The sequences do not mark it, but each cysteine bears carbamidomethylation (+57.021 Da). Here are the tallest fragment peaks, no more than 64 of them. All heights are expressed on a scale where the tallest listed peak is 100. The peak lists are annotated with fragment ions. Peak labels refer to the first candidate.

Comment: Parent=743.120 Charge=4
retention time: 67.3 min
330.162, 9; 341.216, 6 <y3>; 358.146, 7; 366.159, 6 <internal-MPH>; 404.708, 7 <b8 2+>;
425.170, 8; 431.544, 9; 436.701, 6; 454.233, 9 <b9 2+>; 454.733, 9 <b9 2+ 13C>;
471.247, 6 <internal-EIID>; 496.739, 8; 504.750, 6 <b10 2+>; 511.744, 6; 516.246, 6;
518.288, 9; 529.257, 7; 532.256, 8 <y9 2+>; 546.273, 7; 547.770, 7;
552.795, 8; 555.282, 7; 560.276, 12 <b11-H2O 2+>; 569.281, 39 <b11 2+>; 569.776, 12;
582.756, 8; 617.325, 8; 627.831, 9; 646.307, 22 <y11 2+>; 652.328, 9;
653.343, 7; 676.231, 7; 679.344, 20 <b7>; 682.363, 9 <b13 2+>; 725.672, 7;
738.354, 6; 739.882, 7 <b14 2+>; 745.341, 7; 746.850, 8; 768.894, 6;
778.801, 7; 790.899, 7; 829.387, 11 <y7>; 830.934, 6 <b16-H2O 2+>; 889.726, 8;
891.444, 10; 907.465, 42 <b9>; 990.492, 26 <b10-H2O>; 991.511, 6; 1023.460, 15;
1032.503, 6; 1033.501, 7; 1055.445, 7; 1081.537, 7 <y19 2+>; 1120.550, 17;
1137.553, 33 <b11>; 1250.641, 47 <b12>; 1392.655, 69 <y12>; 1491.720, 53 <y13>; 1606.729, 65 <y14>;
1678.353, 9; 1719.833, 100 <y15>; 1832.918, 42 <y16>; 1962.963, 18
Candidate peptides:
#1 SIHNGGIEVTEIIDVTPMPHN[Deamidated]GCRPPK (confidence 0.90)
Mods: deamidation on N21
Explained intensity: 68%
Cleavages seen: 13 of 26
Protein match: Small ribosomal subunit protein uS11 (rpsK, A5FN17)
Residues: 97-123
Species: Flavobacterium johnsoniae
Observed mass: 2968.451 Da

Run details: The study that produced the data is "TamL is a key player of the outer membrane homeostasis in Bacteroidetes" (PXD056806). The biological material was derived from Flavobacterium johnsoniae. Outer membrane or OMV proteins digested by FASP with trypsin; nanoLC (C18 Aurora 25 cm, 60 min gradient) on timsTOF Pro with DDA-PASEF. The proteins underwent trypsin digestion. For these measurements the instrument was timsTOF Pro.